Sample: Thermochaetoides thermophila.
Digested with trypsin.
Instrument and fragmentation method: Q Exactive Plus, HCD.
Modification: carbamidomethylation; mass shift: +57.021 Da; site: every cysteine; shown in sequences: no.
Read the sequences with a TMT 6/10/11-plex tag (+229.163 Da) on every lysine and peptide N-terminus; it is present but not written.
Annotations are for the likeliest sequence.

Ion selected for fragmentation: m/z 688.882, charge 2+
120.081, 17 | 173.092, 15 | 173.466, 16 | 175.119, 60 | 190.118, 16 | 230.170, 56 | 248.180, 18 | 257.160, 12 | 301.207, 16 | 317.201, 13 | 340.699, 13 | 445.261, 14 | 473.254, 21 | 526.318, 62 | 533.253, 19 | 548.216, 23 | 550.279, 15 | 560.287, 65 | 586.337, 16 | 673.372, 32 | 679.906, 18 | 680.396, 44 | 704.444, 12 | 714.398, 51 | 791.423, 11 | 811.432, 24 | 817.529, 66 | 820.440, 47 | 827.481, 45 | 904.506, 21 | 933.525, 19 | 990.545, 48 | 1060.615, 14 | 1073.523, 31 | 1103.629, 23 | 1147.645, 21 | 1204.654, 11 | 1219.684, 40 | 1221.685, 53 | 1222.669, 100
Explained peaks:
175.119,y1+
550.279,y4+
791.423,y6+
904.506,y7+
473.254,b2+
586.337,b3+
714.398,b4+
827.481,b5+
533.253,y4-NH3+
445.261,a2+
120.081,Imm-F
230.170,intact tag
Ranking:
* NEIQLPFMR (prob. 99%)
Explained intensity: 28% | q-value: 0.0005 | Observed mass: 1375.749 Da | Order taken from the database: N1-E2, P6-M8
Probably mixed in: SQDIFIGLVR (2+), giving b3+ 560.287, b4+ 673.372, y6+ 704.444, y7+ 817.529, b5+ 820.440, b6+ 933.525, b7+ 990.545, y9+ 1060.615, b8+ 1103.629